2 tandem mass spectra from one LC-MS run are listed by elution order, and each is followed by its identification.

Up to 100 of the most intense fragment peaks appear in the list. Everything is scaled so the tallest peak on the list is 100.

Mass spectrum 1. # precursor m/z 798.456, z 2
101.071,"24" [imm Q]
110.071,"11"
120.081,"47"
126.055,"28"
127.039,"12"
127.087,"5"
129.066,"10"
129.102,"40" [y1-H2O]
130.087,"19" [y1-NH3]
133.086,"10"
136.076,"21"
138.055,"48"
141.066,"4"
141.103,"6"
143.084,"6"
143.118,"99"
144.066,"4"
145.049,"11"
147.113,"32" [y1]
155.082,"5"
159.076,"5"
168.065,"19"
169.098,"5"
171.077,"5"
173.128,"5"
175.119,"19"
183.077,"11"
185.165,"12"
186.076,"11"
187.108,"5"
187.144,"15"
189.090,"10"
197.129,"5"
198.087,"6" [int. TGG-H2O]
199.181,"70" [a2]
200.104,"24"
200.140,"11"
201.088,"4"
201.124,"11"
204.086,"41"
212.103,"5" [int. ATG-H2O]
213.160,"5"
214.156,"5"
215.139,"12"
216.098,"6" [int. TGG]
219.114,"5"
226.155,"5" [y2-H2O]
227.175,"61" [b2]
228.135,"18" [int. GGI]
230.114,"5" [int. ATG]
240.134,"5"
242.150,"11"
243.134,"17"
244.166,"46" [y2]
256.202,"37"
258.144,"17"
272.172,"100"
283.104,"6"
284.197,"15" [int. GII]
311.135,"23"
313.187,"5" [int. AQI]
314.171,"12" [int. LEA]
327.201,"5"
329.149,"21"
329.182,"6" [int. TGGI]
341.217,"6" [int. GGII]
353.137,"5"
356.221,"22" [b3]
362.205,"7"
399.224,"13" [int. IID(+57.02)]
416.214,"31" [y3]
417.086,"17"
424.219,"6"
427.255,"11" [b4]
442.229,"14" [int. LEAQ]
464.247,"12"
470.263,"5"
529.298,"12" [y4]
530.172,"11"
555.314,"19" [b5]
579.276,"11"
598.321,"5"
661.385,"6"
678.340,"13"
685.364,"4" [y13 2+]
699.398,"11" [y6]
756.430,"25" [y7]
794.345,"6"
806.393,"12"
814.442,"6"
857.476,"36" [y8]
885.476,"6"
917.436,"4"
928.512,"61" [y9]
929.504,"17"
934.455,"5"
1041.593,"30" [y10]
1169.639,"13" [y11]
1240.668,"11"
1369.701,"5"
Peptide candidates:
1. LLEAQIATGGIID(+57.02)PK (prob. 0.90)

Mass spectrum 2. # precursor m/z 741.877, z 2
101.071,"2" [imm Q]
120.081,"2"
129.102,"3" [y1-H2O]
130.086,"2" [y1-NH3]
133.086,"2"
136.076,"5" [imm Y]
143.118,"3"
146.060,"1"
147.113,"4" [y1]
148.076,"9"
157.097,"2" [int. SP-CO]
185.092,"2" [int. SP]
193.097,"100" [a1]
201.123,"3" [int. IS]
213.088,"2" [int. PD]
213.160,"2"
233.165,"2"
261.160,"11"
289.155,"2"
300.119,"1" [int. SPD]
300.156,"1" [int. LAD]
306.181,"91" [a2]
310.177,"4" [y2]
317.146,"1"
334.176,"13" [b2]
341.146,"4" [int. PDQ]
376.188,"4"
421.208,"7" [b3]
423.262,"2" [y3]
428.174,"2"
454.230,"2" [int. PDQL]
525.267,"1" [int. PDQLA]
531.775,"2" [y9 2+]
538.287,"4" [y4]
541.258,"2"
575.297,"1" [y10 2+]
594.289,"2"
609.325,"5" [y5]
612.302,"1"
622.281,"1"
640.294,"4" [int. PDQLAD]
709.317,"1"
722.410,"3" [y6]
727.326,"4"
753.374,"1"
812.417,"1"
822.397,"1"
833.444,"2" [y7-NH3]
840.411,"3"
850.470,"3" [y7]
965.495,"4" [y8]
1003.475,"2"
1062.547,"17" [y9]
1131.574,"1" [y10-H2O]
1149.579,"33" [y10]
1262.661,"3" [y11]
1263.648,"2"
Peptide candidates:
1. (+57.02)-YISPDQLADLYK (prob. 0.85)

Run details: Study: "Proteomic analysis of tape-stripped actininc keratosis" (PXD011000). Organism(s): Homo sapiens. Enzyme: trypsin. Tandem mass spectra were obtained on Q Exactive by means of HCD fragmentation.